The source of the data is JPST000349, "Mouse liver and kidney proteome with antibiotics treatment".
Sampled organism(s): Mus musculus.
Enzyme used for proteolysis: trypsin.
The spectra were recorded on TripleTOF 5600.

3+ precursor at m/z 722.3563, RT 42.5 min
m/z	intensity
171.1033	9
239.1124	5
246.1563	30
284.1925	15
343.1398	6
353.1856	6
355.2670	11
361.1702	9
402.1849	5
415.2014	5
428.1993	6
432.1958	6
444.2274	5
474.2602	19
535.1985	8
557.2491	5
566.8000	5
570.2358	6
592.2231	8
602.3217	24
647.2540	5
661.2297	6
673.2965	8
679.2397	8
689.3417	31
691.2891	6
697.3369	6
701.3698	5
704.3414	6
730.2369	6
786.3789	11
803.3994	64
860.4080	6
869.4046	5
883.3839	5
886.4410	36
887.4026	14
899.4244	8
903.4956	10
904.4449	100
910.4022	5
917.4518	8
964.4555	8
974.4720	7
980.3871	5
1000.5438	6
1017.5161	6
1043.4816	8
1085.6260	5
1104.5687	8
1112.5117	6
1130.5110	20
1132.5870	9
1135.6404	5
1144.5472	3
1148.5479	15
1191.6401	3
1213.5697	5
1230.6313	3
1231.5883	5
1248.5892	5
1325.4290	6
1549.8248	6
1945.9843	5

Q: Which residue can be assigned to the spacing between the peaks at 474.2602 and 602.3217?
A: Gap of 128.0615 observed, consistent with residue mass 128.0586 for glutamine (Q).

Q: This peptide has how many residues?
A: Peptide length = 21 residues.

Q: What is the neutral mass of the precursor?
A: 2164.047 Da = 3 × (m/z − 1.00728).

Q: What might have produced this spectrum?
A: VALVC[Carbamidomethyl]TGSEGSSITNSQLDAR 99%

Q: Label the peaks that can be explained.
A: 246.1563 y2; 284.1925 b3; 444.2274 int(ALVC[Carbamidomethyl]); 474.2602 y4; 602.3217 y5; 689.3417 y13^2+; 701.3698 b7; 786.3789 y7-NH3; 803.3994 y7; 883.3839 y17-NH3^2+; 886.4410 y8-H2O; 899.4244 b9-H2O; 904.4449 y8; 917.4518 b9; 974.4720 b10; 1017.5161 y9; 1043.4816 b11-H2O; 1104.5687 y10; 1130.5110 b12-H2O; 1148.5479 b12; 1230.6313 y12-H2O; 1231.5883 y12-NH3